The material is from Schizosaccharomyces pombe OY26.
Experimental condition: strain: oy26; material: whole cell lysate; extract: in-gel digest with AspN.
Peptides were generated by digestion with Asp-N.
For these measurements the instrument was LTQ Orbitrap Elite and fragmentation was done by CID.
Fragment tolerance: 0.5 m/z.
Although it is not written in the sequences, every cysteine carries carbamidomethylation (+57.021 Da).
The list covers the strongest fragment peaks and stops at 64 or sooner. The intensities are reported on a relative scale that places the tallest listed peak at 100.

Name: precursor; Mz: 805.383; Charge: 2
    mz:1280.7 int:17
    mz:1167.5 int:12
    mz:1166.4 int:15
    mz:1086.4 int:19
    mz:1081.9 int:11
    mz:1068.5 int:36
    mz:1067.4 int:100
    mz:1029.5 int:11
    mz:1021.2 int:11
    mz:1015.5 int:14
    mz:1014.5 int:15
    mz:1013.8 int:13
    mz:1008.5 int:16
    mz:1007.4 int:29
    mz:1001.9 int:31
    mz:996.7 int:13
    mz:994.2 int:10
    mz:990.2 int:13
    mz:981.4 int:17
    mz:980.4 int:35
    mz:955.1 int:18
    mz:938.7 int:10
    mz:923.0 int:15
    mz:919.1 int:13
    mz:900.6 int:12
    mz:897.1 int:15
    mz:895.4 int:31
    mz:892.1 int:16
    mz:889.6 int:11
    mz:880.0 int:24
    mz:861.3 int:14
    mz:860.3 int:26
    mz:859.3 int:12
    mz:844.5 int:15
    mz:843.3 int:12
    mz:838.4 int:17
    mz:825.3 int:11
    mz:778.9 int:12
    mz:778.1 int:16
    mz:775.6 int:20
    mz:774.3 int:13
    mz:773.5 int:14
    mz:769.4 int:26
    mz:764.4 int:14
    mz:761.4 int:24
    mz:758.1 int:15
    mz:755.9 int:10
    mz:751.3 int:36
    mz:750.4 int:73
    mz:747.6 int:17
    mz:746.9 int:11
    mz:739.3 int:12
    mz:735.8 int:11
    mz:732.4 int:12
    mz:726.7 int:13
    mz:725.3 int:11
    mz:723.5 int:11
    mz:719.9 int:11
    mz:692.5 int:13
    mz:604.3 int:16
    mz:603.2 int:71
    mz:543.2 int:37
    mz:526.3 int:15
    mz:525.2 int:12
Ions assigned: b5-H2O = 525.2, b5 = 543.2, y5 = 603.2, y5 iso1 = 604.3, y6 = 750.4, y6 iso1 = 751.3, b8-NH3 = 843.3, b8 = 860.3, b8 iso1 = 861.3, y8 = 980.4, y8 iso1 = 981.4, b9 = 1007.4, b9 iso1 = 1008.5, y9 = 1067.4, y9 iso1 = 1068.5, b10-H2O = 1086.4, y10 = 1166.4, y10 iso1 = 1167.5, y11 = 1280.7
Peptide: DTLNVSTEFPEETK
Confidence: 99%
Modified residues: none | Molecular formula: C69H108N16O28 | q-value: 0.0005 | Protein: Pre-rRNA-processing protein esf2 (esf2, O74362)